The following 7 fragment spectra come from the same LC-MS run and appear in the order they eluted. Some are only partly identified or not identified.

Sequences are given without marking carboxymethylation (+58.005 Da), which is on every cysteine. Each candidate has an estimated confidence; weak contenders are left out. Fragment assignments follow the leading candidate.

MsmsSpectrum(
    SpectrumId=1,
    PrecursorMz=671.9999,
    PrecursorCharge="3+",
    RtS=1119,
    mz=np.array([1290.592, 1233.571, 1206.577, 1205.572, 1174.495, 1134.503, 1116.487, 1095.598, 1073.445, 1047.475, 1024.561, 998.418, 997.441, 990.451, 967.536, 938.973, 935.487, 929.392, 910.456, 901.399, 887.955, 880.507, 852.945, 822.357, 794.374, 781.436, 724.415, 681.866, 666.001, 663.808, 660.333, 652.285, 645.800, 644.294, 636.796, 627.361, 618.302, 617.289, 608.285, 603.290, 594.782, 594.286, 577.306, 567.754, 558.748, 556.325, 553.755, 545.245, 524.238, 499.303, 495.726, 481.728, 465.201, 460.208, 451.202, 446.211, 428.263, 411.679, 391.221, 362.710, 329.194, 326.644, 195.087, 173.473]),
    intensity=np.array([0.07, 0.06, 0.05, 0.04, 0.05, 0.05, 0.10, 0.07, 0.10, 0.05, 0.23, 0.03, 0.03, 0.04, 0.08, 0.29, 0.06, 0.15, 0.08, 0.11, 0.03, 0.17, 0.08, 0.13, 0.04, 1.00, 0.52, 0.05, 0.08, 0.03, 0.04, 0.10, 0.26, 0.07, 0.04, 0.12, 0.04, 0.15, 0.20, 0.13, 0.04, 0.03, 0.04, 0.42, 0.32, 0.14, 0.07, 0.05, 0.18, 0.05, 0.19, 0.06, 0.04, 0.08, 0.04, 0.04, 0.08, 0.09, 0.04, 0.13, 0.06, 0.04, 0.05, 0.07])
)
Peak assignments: {"y7": 781.436, "y6": 724.415, "b13++": 645.800, "y9": 1024.561, "b12-H2O++": 608.285, "b10++": 495.726, "b12++": 617.289, "y4": 556.325, "y6++": 362.710, "y5": 627.361, "prec-H2O+++": 666.001, "b13": 1290.592, "b12": 1233.571, "b5-H2O": 545.245, "y7++": 391.221, "b13-H2O++": 636.796, "b10": 990.451}
Proposed sequence: GYRADGGNAQKDGPARPQR, leaning

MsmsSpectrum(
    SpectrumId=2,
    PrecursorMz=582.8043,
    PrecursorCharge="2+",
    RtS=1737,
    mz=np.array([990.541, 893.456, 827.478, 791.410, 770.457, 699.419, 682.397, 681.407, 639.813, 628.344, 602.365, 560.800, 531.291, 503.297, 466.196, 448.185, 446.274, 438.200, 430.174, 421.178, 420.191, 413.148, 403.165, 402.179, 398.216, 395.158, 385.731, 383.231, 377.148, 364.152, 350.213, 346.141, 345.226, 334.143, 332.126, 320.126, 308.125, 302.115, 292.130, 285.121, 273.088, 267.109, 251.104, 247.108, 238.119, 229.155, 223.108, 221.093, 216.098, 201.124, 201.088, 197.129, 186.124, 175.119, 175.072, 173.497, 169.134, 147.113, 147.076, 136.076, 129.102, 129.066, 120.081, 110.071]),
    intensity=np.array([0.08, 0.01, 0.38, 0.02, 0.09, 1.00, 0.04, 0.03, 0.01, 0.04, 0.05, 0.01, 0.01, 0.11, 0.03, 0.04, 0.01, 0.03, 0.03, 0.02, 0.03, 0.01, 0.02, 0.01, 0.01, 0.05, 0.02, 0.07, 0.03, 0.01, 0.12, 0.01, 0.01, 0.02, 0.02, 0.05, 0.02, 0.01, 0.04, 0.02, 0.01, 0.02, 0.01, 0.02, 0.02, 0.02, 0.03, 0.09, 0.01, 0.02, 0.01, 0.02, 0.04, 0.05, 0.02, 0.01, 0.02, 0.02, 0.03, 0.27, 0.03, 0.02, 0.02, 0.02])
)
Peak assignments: {"b6": 699.419, "y4-H2O": 448.185, "y1-H2O": 129.102, "b6-H2O": 681.407, "y4": 466.196, "y2": 308.125, "a2": 201.124, "y1": 147.113}
Proposed sequence: EVLLLMSACK, tentative

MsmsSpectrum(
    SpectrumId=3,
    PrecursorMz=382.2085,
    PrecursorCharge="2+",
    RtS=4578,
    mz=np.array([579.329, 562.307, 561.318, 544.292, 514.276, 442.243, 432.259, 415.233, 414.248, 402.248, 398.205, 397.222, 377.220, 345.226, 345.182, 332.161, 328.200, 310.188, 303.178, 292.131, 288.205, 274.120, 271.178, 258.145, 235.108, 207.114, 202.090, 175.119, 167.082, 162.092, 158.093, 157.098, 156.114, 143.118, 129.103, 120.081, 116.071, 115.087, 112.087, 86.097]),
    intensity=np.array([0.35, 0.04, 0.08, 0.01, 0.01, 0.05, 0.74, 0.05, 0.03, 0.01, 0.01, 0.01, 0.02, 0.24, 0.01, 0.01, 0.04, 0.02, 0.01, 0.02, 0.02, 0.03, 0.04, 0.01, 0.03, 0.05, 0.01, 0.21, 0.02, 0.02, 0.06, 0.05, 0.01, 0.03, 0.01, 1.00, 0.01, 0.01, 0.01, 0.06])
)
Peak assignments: {"imm(F)": 120.081, "y4": 432.259, "y5": 579.329, "y3": 345.226, "y1": 175.119, "y5-H2O": 561.318, "imm(L/I)": 86.097, "y1-NH3": 158.093, "y4-NH3": 415.233, "int. FS-CO": 207.114, "a2": 157.098, "y3-NH3": 328.200, "y5-NH3": 562.307, "int. FS": 235.108, "y4-H2O": 414.248, "b2-H2O": 167.082, "int. SLG": 258.145, "imm(R-NH3)": 112.087, "b3": 332.161}
Proposed sequence: SPFSLGR, leaning; else SPFSGLR, doubtful

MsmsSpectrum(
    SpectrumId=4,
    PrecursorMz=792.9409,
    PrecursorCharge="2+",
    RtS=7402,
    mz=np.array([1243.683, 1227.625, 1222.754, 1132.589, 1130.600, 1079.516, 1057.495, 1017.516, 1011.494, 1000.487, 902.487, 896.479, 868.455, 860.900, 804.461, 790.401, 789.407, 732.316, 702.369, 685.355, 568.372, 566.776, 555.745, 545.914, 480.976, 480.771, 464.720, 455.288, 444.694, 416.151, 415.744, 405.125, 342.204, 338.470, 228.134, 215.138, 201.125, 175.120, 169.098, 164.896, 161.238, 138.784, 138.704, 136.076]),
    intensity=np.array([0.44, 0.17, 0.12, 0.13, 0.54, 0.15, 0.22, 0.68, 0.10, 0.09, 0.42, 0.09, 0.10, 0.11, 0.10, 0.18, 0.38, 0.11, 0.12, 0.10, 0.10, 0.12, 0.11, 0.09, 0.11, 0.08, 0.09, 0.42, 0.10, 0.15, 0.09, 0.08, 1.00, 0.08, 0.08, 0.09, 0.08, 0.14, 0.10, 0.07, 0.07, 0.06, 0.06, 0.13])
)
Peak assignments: {"b3": 342.204, "y9": 1017.516, "y10": 1130.600, "y11": 1243.683, "b4": 455.288, "y1": 175.120, "b5": 568.372, "y9-NH3": 1000.487, "int. LN": 228.134}
Proposed sequence: ILDLLNEGSARDLR, fairly confident
Precursor error: +2.6 ppm | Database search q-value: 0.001 | Order taken from the database: I1-D3, N6-L13

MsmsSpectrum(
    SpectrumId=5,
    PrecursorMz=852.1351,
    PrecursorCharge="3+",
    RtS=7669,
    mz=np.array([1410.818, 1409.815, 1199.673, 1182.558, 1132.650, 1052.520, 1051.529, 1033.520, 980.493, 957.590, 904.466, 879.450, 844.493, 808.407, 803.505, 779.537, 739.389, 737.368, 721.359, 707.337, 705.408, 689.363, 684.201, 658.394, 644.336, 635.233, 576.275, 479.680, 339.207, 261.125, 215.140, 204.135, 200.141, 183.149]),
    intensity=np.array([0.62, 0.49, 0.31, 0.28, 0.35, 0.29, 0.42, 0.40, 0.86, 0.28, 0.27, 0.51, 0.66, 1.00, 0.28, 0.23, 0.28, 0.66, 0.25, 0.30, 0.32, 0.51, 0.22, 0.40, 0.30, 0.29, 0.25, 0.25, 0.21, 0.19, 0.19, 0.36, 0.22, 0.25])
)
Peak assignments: {"y8": 844.493, "y13 isotope": 1410.818, "b6": 689.363, "y13": 1409.815, "y6": 658.394, "y2": 204.135, "y13++": 705.408, "y11": 1199.673, "y9": 957.590, "b5": 576.275, "int. IQP": 339.207, "b2": 261.125}
Proposed sequence: M[+15.9949]ISDLLASGIQPLQNLSVLNQVGK, fairly confident
Precursor error: -0.1 ppm | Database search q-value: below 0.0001 | Order taken from the database: M1-I2, S3-L5, A7-Q11, P12-L13, Q14-N15, S17-V18, L19-V22, G23-K24
Likely interfering peptide: LCYVALDFEQEMATAASSSSLEK, 3+, precursor 851.06. Ions: b6 721.359, y7 737.368, y8 808.407, y9 879.450, y10 980.493, y11 1051.529

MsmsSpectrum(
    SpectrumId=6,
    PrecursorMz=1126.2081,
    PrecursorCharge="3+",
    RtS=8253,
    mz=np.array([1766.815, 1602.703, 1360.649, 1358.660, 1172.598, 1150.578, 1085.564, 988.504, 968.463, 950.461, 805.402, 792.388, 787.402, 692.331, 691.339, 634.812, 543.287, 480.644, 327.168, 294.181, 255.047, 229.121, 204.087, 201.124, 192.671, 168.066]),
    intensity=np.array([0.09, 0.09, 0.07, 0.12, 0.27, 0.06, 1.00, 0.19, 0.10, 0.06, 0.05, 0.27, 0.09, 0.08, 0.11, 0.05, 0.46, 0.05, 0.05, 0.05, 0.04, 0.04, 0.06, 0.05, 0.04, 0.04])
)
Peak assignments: {"y10": 1085.564, "y10++": 543.287, "y11": 1172.598, "y7": 792.388, "y9": 988.504, "y13": 1358.660, "y6": 691.339, "b8": 968.463, "y15": 1602.703, "b7-H2O": 787.402, "b6": 692.331, "b10-H2O": 1150.578, "b8-H2O": 950.461, "a2": 201.124, "b7": 805.402, "int. PPV": 294.181, "b2": 229.121}
Proposed sequence: DLFSQTLYTVSVSAVYDEGESPPVTAQDTTR, fairly confident
Precursor error: +0.9 ppm | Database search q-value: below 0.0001 | Order taken from the database: D1-L2, F3-T6, T9-Y16, D17-E18, G19-E20, P23-V24, A26-R31

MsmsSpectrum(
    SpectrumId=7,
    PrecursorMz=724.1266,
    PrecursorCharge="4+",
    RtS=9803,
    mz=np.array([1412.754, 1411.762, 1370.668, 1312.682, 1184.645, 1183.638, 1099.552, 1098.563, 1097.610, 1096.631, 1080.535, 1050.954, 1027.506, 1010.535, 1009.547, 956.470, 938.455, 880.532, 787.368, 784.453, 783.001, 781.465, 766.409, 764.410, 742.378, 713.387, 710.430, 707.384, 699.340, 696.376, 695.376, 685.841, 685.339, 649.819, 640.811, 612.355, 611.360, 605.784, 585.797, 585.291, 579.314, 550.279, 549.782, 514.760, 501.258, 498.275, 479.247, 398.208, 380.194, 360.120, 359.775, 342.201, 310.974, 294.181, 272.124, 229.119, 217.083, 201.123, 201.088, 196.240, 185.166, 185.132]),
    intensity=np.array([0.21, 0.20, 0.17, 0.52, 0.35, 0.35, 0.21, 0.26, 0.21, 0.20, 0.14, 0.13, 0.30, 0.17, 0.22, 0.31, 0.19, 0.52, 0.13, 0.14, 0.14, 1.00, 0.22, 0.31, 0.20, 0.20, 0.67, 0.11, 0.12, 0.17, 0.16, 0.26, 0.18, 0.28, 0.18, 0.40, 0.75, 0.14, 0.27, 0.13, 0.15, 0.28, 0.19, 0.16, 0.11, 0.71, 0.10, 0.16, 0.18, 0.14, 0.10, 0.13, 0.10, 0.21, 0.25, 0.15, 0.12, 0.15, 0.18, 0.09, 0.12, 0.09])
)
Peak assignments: {"y7": 781.465, "y5": 611.360, "y4": 498.275, "y6": 710.430, "y12": 1312.682, "y8": 880.532, "y11 isotope": 1184.645, "y11": 1183.638, "b11": 956.470, "b12": 1027.506, "b13": 1098.563, "int. AAE": 272.124, "b9-H2O": 766.409, "y2": 294.181, "y13 isotope": 1412.754, "b8": 713.387, "y10": 1096.631, "y13": 1411.762, "b11-H2O": 938.455, "int. AE": 201.088, "b5-H2O": 380.194, "b8-H2O": 695.376, "b5": 398.208, "int. VE": 229.119, "int. VE-CO": 201.123, "b13-H2O": 1080.535, "int. LVE": 342.201, "int. ES": 217.083}
Proposed sequence: TGPAATTLADGAAAEALVESSEVAVIGFFK, fairly confident
Precursor error: +0.6 ppm | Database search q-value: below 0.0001 | Order taken from the database: T1-A5, T6-L8, A9-G11, A14-L17, S21-E22, G27-F28, F29-K30

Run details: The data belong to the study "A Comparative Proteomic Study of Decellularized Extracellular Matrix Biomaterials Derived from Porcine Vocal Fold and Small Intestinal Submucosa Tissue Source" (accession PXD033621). Source species: Sus scrofa. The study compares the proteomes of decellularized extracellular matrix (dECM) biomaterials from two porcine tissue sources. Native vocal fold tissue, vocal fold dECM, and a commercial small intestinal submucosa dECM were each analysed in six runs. Experimental condition: material: vocal fold; treatment: decellularized. The digestion used trypsin. Instrument | Orbitrap Fusion.